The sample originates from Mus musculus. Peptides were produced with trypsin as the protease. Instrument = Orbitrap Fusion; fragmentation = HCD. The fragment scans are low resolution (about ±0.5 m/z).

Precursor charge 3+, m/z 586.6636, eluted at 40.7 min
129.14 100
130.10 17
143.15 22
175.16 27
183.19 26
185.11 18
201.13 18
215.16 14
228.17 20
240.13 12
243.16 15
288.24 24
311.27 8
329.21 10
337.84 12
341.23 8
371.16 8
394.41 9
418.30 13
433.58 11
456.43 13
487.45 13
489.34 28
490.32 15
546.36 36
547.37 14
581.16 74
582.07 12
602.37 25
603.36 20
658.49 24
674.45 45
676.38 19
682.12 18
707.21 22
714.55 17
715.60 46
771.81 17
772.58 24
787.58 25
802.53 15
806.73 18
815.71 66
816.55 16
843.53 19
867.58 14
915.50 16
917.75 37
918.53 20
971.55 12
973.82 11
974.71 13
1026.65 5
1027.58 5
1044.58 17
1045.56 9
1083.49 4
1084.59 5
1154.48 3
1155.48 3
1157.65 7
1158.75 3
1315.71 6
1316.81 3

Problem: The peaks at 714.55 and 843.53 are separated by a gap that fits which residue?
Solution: The gap comes to 128.98. The residue that fits is glutamate (E), residue mass 129.04.

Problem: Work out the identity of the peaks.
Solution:
175.16  y1
288.24  y2
311.27  b3-H2O
329.21  b3
337.84  y5²⁺
394.41  y6²⁺
546.36  y4
547.37  y4 isotope
658.49  y11²⁺
674.45  y5
714.55  b7
715.60  y12²⁺
787.58  y6
815.71  y14²⁺
843.53  b8
915.50  y7
971.55  b9
1026.65  y8-H2O
1027.58  y8-NH3
1044.58  y8
1045.56  y8 isotope
1084.59  b10
1157.65  y9
1158.75  y9 isotope
1315.71  y11
1316.81  y11 isotope

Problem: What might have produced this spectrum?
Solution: KSLNGTIEQLKEELR, near certain